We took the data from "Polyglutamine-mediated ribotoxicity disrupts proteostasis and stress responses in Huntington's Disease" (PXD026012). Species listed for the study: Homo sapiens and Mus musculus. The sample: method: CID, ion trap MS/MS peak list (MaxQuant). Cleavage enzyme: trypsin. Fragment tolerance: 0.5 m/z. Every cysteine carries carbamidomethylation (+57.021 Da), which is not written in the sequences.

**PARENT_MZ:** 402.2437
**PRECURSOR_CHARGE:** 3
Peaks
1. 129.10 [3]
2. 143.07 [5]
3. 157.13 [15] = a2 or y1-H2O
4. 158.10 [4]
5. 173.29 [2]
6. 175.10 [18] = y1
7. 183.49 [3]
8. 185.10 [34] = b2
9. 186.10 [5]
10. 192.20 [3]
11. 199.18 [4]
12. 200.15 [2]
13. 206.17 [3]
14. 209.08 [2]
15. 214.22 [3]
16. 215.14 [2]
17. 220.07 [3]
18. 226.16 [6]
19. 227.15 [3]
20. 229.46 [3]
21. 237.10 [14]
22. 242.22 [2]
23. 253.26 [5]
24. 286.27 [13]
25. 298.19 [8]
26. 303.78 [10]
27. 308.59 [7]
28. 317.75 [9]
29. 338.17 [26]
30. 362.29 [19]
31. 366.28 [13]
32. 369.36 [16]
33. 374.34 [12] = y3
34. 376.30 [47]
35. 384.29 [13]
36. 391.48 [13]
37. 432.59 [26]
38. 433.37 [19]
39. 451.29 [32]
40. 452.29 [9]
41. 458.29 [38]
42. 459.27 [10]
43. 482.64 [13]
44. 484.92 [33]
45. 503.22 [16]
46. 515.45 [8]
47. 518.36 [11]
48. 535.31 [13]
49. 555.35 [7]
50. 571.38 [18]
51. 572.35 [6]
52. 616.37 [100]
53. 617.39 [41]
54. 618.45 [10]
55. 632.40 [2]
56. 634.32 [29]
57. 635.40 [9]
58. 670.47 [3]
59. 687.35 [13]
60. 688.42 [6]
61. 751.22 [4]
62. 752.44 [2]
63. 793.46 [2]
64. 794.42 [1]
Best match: SPTHLVPVAKR
Assignment confidence: 65%
Close rivals: another sequence or form [35%]